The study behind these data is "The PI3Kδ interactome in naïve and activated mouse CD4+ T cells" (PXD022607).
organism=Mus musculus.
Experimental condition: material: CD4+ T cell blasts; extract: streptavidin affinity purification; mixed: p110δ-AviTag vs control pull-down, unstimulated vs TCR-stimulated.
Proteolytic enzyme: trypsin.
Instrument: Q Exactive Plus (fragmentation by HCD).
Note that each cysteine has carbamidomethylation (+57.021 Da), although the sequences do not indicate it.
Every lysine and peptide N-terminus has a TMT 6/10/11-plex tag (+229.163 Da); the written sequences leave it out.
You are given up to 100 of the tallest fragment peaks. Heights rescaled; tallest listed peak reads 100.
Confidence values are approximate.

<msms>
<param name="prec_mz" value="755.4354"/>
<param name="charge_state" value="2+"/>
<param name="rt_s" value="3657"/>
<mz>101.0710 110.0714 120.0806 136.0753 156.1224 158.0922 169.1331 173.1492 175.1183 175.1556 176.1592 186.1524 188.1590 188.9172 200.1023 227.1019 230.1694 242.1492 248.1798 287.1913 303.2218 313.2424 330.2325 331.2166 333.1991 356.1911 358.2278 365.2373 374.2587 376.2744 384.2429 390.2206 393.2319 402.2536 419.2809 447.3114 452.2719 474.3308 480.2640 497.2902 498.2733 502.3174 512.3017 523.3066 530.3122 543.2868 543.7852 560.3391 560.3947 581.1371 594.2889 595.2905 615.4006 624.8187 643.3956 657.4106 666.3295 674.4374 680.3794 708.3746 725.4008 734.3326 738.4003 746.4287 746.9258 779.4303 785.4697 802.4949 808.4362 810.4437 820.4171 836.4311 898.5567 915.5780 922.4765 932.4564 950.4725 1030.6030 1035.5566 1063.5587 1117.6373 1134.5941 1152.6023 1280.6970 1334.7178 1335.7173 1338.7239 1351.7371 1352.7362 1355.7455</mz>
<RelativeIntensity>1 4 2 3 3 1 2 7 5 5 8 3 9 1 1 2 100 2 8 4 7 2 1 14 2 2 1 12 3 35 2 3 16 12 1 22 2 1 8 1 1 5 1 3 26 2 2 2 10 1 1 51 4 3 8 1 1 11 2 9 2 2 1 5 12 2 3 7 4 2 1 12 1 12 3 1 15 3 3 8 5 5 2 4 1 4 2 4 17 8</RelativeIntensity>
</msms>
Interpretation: YSDLQNLAK
Confidence in the match: 0.99
Modified residues: only the fixed ones; Monoisotopic mass: 1508.8604 Da; Explained intensity: 63%; Bond coverage: 8 of 8; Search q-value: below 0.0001; Protein: Nucleolar and spindle-associated protein 1 (Nusap1, Q9ERH4); Position in protein: 14-22; Residues the ladder does not order: none
Matched peaks: y1 (376.2744), y2 (447.3114), y3 (560.3947), y4 (674.4374), y5 (802.4949), y6 (915.5780), y7 (1030.6030), y8 (1117.6373), b1 (393.2319), b2 (480.2640), b3 (595.2905), b4 (708.3746), b5 (836.4311), b6 (950.4725), b7 (1063.5587), b8 (1134.5941), y4-NH3 (657.4106), y5-NH3 (785.4697), y6-NH3 (898.5567), b6-H2O (932.4564), a1 (365.2373), a2 (452.2719), a4 (680.3794), a5 (808.4362), a6 (922.4765), a7 (1035.5566), p-H2O++ (746.4287), p-NH3++ (746.9258), int. LQ (242.1492), int. LQN (356.1911), imm Q (101.0710), imm Y (136.0753), whole tag (230.1694)